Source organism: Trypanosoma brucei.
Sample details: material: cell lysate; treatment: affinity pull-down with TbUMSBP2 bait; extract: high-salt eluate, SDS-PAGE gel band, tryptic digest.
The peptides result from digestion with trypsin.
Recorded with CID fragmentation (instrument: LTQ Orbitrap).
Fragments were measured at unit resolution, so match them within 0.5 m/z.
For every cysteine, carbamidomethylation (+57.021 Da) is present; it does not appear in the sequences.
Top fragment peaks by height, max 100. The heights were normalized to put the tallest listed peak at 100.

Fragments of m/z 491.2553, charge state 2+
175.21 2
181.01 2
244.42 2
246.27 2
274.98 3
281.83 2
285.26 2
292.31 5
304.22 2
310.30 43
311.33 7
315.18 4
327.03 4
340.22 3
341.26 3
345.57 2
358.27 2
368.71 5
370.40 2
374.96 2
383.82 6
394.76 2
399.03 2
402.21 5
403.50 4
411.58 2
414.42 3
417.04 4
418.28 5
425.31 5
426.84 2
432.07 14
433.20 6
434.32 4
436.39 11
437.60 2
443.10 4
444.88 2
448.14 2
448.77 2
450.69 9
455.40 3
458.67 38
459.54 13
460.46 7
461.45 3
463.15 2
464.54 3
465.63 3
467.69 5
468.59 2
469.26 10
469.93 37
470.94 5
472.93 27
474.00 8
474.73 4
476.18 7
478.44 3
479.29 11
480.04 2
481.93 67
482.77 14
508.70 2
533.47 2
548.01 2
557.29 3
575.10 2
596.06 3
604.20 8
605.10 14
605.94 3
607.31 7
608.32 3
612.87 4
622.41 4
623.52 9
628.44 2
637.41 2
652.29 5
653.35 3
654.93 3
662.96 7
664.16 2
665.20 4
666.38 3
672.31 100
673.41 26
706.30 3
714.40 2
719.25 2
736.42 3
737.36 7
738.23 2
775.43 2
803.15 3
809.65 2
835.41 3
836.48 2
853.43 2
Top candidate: TALRDDYK
Confidence in the match: favoured, 75%
Could also be: something unlisted (outside chance, 25%)
Fragment matches: y2 (310.30), prec-H2O^2 (481.93), b5 (557.29), b6 (672.31), b6 isotope (673.41), b7 (835.41)